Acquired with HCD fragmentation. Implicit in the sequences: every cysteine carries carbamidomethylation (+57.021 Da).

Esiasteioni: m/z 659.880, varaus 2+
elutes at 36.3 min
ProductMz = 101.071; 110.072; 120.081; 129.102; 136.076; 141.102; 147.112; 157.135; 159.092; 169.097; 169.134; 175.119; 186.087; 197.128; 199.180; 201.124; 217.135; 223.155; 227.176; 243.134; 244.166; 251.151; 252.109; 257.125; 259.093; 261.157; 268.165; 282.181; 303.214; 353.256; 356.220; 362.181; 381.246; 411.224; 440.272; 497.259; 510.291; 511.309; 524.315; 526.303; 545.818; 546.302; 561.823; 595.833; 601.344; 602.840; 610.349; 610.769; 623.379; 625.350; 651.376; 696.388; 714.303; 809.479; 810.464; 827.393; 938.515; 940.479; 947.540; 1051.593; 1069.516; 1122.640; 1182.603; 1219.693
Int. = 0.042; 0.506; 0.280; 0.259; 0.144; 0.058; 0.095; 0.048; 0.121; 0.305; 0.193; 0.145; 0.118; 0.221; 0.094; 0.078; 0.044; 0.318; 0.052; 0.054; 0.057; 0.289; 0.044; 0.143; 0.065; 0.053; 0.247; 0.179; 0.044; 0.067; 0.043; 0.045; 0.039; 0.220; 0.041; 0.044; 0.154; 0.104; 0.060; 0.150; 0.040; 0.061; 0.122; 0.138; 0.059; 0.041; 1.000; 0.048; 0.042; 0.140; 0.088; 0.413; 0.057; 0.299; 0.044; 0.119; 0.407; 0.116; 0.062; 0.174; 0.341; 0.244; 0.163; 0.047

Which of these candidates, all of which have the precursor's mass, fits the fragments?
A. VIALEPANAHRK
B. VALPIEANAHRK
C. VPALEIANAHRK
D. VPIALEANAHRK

C

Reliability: 99%
Fragment assignments:
m/z 110.072: immonium H
m/z 129.102: y(1)-18
m/z 141.102: internal PA-28
m/z 147.112: y(1)
m/z 169.097: internal PA
m/z 169.134: a(2)
m/z 186.087: internal AN
m/z 197.128: b(2)
m/z 243.134: internal LE
m/z 257.125: internal ANA
m/z 268.165: b(3)
m/z 282.181: internal PAL
m/z 303.214: y(2)
m/z 353.256: a(4)
m/z 356.220: internal LEI
m/z 381.246: b(4)
m/z 411.224: internal PALE
m/z 440.272: y(3)
m/z 510.291: b(5)
m/z 511.309: y(4)
m/z 526.303: y(9)^2+
m/z 561.823: y(10)^2+
m/z 601.344: y(11)-18^2+
m/z 610.349: y(11)^2+
m/z 623.379: b(6)
m/z 625.350: y(5)
m/z 651.376: precursor-17^2+
m/z 696.388: y(6)
m/z 809.479: y(7)
m/z 938.515: y(8)
m/z 1051.593: y(9)
m/z 1122.640: y(10)
m/z 1219.693: y(11)